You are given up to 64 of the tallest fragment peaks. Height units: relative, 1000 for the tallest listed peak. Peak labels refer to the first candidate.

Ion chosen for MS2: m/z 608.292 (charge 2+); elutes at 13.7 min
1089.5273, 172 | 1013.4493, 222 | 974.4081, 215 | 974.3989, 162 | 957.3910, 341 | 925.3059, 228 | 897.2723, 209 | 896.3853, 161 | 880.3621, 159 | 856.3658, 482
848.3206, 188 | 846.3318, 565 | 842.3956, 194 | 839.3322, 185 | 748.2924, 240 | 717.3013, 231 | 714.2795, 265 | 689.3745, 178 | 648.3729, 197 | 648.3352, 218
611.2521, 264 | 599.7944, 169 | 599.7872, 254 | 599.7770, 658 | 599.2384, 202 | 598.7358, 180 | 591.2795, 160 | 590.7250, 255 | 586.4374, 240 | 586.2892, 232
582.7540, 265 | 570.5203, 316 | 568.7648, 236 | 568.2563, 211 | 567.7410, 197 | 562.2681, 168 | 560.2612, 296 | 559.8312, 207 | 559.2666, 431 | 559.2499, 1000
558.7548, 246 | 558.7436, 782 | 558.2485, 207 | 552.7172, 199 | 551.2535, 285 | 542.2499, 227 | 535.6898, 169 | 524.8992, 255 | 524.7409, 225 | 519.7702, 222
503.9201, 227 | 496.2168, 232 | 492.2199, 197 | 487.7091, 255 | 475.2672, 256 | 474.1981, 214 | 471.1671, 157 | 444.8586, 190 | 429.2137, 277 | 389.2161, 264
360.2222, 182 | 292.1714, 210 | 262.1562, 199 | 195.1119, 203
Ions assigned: 360.22 (y4); 487.71 (y8++); 599.78 (p-NH3++); 717.30 (y6); 839.33 (b6-NH3); 846.33 (y7); 856.37 (b6); 974.40 (y8)
Rank 1: KLQEY(+79.97)NVGGK (strong, 90%)
PTMs: phosphorylation on Y5 | Chemical formula: C50H83N14O19P | Calculated monoisotopic mass: 1214.5697 Da | Cleavages seen: 4 of 9 | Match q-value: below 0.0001 | Species: Homo sapiens | Observed mass: 1214.569 Da

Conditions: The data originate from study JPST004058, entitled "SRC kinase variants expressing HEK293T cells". This sample is of Homo sapiens origin. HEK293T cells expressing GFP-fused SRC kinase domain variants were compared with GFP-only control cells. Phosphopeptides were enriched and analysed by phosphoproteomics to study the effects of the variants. Sample conditions: strain: HEK293T; material: cell lysate; extract: TiO2 phosphopeptide enrichment. Digestion of the proteins employed trypsin.